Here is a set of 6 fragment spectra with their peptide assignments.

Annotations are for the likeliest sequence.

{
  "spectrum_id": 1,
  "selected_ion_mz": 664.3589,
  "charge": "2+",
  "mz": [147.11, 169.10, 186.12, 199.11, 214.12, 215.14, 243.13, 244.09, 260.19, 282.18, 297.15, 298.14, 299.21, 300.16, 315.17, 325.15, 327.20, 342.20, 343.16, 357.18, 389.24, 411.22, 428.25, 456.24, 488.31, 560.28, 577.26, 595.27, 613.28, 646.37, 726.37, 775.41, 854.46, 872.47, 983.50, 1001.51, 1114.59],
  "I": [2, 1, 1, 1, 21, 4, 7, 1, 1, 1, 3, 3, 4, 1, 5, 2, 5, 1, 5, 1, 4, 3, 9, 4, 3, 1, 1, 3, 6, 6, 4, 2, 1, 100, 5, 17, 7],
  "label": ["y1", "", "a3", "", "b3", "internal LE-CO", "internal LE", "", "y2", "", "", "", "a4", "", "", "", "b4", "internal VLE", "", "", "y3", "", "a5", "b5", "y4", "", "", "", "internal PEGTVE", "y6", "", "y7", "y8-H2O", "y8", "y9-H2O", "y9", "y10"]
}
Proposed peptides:
1. GGVLEPEGTVEIK (99%)

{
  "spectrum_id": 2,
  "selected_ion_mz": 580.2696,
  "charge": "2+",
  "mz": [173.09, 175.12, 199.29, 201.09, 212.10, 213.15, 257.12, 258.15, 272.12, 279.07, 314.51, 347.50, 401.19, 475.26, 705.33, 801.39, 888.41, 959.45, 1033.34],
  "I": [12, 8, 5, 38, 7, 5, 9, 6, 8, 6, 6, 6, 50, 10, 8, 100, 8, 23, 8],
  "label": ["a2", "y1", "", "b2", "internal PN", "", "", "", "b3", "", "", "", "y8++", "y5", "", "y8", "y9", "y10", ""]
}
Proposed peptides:
1. AEASPNDTAGAR (90%)

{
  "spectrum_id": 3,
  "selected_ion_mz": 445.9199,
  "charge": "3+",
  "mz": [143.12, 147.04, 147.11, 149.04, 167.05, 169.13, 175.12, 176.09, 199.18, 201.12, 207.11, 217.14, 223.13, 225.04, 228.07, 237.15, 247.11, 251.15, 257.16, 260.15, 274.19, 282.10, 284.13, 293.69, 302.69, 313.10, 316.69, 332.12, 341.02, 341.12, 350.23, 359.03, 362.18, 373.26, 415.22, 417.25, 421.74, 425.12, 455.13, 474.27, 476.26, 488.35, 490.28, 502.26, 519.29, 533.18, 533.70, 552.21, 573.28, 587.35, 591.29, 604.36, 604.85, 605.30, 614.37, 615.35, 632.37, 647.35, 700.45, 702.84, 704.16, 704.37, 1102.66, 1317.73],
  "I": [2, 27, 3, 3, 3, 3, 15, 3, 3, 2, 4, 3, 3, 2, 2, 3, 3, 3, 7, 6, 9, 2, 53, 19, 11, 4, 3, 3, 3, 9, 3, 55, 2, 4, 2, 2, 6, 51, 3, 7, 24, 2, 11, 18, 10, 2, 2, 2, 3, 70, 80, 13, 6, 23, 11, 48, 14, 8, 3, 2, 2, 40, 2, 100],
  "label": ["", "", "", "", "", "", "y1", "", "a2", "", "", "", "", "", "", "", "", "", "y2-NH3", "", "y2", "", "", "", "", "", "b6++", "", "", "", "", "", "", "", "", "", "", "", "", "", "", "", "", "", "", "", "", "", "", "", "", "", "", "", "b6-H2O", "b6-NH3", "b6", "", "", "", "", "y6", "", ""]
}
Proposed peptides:
1. LIGGKYMGELVR (90%)

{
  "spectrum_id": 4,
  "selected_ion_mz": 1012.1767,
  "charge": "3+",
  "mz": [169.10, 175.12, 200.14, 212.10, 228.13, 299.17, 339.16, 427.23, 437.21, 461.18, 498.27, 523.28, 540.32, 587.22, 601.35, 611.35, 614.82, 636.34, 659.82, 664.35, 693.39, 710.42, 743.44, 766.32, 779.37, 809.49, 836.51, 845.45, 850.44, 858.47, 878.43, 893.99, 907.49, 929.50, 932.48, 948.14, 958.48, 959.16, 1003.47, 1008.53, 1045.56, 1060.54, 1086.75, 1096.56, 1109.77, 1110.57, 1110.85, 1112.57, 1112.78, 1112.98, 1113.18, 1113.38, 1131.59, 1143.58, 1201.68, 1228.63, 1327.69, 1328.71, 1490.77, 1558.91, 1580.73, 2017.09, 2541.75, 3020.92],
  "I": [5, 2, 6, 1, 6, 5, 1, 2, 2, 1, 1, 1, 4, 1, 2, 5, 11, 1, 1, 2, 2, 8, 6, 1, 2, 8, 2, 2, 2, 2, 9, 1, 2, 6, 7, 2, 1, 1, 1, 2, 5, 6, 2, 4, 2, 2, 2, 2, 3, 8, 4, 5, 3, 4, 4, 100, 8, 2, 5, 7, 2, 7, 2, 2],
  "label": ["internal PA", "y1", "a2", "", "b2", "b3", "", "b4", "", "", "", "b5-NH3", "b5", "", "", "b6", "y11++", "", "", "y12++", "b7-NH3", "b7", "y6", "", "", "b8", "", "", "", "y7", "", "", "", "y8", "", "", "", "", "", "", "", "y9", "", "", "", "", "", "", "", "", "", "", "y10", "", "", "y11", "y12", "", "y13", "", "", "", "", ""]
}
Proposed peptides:
1. NIAQIAVVMGSCTAGGAYVPAMADENIIVR (99%)

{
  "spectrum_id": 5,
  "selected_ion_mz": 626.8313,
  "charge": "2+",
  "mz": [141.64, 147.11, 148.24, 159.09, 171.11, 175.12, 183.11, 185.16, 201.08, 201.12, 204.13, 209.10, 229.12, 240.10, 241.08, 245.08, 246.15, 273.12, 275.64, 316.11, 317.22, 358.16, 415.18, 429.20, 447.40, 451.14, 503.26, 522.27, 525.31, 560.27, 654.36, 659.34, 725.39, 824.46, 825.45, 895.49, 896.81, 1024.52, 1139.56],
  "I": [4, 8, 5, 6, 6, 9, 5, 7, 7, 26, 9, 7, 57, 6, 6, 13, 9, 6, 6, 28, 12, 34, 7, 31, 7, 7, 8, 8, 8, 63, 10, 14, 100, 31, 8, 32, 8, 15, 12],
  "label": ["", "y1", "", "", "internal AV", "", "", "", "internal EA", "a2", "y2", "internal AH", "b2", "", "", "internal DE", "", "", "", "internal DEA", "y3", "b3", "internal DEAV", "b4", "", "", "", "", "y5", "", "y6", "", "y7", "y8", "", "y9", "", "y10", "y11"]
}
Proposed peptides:
1. LDEAVAEAHLGK (99%)

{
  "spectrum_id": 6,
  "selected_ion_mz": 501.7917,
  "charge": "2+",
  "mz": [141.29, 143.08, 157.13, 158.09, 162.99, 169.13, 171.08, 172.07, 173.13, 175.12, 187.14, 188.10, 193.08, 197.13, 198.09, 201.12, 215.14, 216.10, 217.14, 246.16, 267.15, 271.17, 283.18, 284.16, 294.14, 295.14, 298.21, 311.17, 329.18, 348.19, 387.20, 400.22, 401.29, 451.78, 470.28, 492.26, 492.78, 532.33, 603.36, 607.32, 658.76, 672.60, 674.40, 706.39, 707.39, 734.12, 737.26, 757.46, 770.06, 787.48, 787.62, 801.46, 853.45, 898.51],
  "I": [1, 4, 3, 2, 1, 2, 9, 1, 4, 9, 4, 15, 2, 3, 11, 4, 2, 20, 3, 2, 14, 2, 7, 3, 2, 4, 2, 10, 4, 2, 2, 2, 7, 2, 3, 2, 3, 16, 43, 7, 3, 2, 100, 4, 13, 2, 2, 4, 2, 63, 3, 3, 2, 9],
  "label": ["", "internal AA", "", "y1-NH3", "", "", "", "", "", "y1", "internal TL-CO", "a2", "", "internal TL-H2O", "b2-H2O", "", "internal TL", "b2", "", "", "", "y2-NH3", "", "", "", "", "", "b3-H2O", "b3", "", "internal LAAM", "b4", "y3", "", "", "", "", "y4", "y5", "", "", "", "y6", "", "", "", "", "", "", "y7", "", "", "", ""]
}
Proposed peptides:
1. NTLAAMLIR (99%)

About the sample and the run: Sample origin: Homo sapiens. Digestion was done with trypsin. What were the spectra measured on? Q Exactive. Processing: isotope clusters collapsed and converted to charge 1; other peaks left as measured.